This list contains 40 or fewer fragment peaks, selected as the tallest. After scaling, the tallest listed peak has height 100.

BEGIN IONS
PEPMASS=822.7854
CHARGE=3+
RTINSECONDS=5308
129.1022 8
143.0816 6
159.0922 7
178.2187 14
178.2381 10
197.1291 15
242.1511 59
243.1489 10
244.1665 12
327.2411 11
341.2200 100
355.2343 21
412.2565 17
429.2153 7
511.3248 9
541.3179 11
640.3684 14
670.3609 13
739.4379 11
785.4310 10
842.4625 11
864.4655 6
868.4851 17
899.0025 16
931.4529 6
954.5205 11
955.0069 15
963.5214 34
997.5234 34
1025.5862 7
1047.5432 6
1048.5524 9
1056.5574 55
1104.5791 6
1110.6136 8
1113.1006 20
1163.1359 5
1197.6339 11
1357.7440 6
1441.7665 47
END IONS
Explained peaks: 129.1022: y(1)-H2O | 143.0816: b(2) | 159.0922: immonium W | 242.1511: b(3) | 244.1665: y(2) | 327.2411: a(4) | 341.2200: y(3) | 355.2343: b(4) | 412.2565: y(4) | 429.2153: internal LWE | 511.3248: y(5) | 541.3179: b(5) | 640.3684: y(6) | 670.3609: b(6) | 739.4379: y(7) | 785.4310: y(14)++ | 842.4625: y(15)++ | 864.4655: b(15)++ | 868.4851: y(8) | 899.0025: y(16)++ | 954.5205: y(17)-H2O++ | 955.0069: y(17)-NH3++ | 963.5214: y(17)++ | 997.5234: y(9) | 1025.5862: b(9) | 1047.5432: y(18)-H2O++ | 1056.5574: y(18)++ | 1104.5791: y(19)-NH3++ | 1110.6136: y(10) | 1113.1006: y(19)++ | 1197.6339: y(11) | 1441.7665: y(13)
Interpretation: AAVLWELNKPFSIEEVEVAPPK
Probability: 0.99
Modified residues: none
Cleavages seen: 18 of 21
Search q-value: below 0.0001
Precursor neutral mass: 2465.334 Da
Order taken from the database: P10-F11, P21-K22

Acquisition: The proteins had been digested by trypsin. Measured on Orbitrap Fusion Lumos (HCD).